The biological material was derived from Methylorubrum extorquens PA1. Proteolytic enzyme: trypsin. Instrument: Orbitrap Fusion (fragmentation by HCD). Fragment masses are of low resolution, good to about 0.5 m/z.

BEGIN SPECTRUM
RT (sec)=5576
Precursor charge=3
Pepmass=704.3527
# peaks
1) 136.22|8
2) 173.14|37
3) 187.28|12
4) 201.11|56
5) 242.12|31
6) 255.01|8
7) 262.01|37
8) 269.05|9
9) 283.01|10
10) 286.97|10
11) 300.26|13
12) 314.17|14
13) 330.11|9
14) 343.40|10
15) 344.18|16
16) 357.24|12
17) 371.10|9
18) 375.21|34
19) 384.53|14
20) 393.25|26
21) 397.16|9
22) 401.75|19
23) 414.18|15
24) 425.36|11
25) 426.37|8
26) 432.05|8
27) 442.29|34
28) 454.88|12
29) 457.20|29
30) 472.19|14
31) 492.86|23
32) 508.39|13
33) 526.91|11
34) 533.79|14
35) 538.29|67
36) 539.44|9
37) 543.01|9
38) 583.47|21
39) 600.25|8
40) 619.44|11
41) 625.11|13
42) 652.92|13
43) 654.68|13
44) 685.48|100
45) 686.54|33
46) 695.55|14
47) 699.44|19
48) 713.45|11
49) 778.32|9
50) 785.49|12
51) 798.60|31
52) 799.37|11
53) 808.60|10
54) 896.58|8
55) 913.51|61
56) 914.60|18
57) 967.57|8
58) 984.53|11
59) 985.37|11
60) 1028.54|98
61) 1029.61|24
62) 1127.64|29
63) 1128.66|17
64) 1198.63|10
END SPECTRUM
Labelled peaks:
  262.01 y(2)+ +SR
  375.21 y(3)+ +L
  538.29 y(4)+ +Y
  685.48 y(5)+ +F
  343.40 y(5)++
  798.60 y(6)+ +L
  1028.54 y(8)+ +DD
  1127.64 y(9)+ +V
  201.11 b(2)+ +SI
  314.17 b(3)+ +L
  442.29 b(4)+ +Q
  785.49 b(8)+
  984.53 b(10)+ +QA
  492.86 b(10)++
  357.24 y(3)-H2O+
  967.57 b(10)-NH3+
  173.14 a(2)+
  457.20 b(9)++ or y(7)++
  600.25 y(10)++ or b(12)++
  913.51 y(7)+ or b(9)+
  1198.63 y(10)+ or b(12)+
  136.22 immonium Y
  539.44 y(4)+ 13C
  686.54 y(5)+ 13C
  1029.61 y(8)+ 13C
  1128.66 y(9)+ 13C
Call: SILQGDGNQAVDDLFYLSR
Conf.: firm
Elemental formula: C92H143N25O32 | Calculated monoisotopic mass: 2110.0331 Da | Mass error: +1.5 ppm | Cleavages seen: 11 of 18 | Order not fixed by the main ion series: S1-I2, G5-N8, Q9-A10, S18-R19